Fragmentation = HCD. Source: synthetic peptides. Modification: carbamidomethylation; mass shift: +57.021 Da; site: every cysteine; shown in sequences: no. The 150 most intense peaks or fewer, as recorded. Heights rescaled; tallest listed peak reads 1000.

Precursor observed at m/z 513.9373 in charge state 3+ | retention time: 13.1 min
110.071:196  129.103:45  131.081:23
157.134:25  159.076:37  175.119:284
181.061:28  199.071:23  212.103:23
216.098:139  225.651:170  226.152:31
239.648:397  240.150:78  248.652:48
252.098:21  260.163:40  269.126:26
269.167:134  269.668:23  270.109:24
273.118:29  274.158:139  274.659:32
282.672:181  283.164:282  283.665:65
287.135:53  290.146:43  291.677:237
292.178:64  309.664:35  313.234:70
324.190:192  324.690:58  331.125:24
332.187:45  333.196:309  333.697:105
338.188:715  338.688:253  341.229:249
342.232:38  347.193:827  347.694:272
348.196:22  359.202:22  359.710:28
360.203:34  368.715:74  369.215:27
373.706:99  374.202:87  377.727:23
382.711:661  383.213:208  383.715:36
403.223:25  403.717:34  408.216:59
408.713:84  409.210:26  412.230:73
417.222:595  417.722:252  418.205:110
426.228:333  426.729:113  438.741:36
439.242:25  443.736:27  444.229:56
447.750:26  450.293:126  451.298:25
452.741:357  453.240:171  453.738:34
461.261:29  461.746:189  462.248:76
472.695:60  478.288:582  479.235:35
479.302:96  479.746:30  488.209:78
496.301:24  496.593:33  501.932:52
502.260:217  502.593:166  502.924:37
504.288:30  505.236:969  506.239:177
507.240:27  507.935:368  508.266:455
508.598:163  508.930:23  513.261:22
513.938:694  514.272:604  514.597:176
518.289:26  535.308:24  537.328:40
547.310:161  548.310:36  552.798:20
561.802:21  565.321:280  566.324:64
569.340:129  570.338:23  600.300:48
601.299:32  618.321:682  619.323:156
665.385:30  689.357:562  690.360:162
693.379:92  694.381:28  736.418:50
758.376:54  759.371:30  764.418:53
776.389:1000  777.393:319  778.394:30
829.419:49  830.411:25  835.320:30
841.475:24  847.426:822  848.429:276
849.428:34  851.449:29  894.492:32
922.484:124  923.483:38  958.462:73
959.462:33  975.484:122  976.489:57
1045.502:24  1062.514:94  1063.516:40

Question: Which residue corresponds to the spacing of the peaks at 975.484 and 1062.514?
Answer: The gap comes to 87.030. The residue that fits is serine (S), residue mass 87.032.

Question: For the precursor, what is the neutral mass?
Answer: 1538.790 Da, where the mass equals 3 times (m/z − 1.00728).

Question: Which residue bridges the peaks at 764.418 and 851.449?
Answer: The peaks are 87.031 apart, matching serine (S) with residue mass 87.032.

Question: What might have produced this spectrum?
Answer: RALHSQASAISQDR
Chance of being right: 0.99

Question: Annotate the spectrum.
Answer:
ion	m/z
y1	175.119
y2	290.146
y3	418.205
y4	505.236
y5	618.321
y5++	309.664
y6	689.357
y7	776.389
y8	847.426
y9	975.484
y10	1062.514
b3	341.229
b4	478.288
b4++	239.648
b5	565.321
b5++	283.164
b6	693.379
b6++	347.193
b7	764.418
b7++	382.711
b8	851.449
b8++	426.228
b9	922.484
b9++	461.746
b10++	518.289
b11++	561.802
y2-NH3	273.118
y4-NH3	488.209
y7-H2O	758.376
y8-H2O	829.419
y9-NH3	958.462
b4-NH3	461.261
b5-H2O	547.310
b5-H2O++	274.158
b6-H2O++	338.188
b7-H2O++	373.706
b7-NH3++	374.202
b8-H2O++	417.222
b9-H2O++	452.741
b11-H2O++	552.798
a3	313.234
a4	450.293
a5	537.328
a6	665.385
a7	736.418
a9	894.492
precursor-H2O+++	507.935
precursor-NH3+++	508.266
precursor+++	513.938
int AS-CO	131.081
int AS	159.076
int SQ	216.098
int SQA-H2O	269.126
int SQA	287.135
int SQD	331.125
Imm-H	110.071
b4++ isotope	240.150
b5-H2O++ isotope	274.659
b5++ isotope	283.665
b6-H2O++ isotope	338.688
b3 isotope	342.232
b6++ isotope	347.694
b6++ 2nd isotope	348.196
b7++ isotope	383.213
b7++ 2nd isotope	383.715
b8-H2O++ isotope	417.722
b8++ isotope	426.729
a4 isotope	451.298
b9-H2O++ isotope	453.240
b9-H2O++ 2nd isotope	453.738
b9++ isotope	462.248
y4 isotope	506.239
y4 2nd isotope	507.240
precursor-NH3+++ isotope	508.598
precursor-NH3+++ 2nd isotope	508.930
precursor+++ isotope	514.272
b5-H2O isotope	548.310
b5 isotope	566.324
y5 isotope	619.323
y6 isotope	690.360
b6 isotope	694.381
y7 isotope	777.393
y7 2nd isotope	778.394
y8 isotope	848.429
y8 2nd isotope	849.428
b9 isotope	923.483
y9-NH3 isotope	959.462
y9 isotope	976.489
y10 isotope	1063.516

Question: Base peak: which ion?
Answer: That's y7 at m/z 776.389, in other words the last 7 residues (SAISQDR), charge 1+.